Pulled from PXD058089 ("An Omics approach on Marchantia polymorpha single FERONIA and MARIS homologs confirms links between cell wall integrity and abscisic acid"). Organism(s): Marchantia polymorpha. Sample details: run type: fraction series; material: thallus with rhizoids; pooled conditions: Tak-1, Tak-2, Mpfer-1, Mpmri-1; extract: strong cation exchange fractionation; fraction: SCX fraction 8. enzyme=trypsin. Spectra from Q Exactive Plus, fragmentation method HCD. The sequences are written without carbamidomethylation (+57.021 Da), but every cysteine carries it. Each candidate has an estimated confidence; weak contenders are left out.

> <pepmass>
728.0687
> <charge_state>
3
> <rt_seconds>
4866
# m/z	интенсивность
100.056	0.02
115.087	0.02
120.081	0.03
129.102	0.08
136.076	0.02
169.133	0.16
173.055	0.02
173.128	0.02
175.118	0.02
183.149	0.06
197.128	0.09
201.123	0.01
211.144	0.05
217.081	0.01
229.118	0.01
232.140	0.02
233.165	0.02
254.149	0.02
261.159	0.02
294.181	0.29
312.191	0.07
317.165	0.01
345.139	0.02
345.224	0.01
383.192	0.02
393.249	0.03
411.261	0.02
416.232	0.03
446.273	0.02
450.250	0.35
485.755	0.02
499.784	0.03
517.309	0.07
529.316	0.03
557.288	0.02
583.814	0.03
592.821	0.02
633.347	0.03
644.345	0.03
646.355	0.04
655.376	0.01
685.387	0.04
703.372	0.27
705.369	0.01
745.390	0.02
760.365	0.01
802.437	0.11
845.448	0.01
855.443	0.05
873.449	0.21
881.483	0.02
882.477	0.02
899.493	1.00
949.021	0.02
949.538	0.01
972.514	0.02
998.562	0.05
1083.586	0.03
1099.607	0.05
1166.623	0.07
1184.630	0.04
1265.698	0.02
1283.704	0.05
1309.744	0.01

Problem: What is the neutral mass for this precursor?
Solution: A neutral mass of 2181.184 Da follows from (m/z − 1.00728) × 3.

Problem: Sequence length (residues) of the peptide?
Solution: The peptide is 22 residues long.

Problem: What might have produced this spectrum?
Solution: GMKVIDTGAPLTVPVGEATLGR 0.99

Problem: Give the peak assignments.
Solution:
ion	m/z
int VP-CO	169.133
int TV-CO	173.128
y1	175.118
int PL-CO	183.149
int VP	197.128
int TV	201.123
int PL	211.144
int DT	217.081
int ID	229.118
y2	232.140
int PVG	254.149
int PLT-H2O	294.181
int PLT	312.191
b3	317.165
int DTGA	345.139
y3	345.224
int PVGE	383.192
int PLTV	411.261
b4	416.232
y4	446.273
y9++	450.250
b10++	485.755
y10++	499.784
y5	517.309
b5	529.316
b12-H2O++	583.814
b12++	592.821
b13-H2O++	633.347
b6	644.345
y6	646.355
y13++	655.376
y7	703.372
b7	745.390
y8	802.437
b9-H2O	855.443
b9	873.449
y9-H2O	881.483
y9	899.493
y10	998.562
b11	1083.586
y11	1099.607
b12-H2O	1166.623
b12	1184.630
b13-H2O	1265.698
b13	1283.704
y13	1309.744

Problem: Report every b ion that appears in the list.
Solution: b3, b4, b5, b6, b7, b9, b10, b11, b12 and b13.

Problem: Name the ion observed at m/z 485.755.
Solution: m/z 485.755 corresponds to b10++, i.e. the first 10 residues (GMKVIDTGAP), charge 2+.